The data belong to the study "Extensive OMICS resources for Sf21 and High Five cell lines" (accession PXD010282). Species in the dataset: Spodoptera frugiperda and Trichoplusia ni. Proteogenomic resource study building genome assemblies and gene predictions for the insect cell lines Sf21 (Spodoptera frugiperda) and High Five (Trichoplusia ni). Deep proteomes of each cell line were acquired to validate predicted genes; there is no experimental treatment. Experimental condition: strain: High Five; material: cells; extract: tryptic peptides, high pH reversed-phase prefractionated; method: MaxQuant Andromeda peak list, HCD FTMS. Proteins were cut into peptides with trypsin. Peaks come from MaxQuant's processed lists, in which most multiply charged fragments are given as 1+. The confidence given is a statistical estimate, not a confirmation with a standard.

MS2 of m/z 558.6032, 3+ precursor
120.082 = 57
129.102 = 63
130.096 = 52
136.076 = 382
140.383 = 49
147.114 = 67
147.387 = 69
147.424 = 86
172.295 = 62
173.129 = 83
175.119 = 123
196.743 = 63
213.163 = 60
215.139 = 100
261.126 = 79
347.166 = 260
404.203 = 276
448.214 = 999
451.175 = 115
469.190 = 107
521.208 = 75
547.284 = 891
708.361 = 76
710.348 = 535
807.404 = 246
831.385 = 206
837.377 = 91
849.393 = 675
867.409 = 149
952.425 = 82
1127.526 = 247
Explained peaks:
y1 +R	175.119
y3 +GD	347.166
y4 +T	448.214
y5 +V	547.284
y6 +Y	710.348
y7 +P	807.404
y7^2+	404.203
b4	469.190
b8	867.409
b10 +PY	1127.526
b4-H2O	451.175
b8-H2O	849.393
LT internal	215.139
PY internal	261.126
imm(Y)	136.076
Rank 1: EAMHPLTSPYVTGDR - 0.99
PTMs: none | Chemical formula: C72H112N20O24S | Cleavages seen: 7 of 14 | Order taken from the database: E1-H4, P5-S8, G13-D14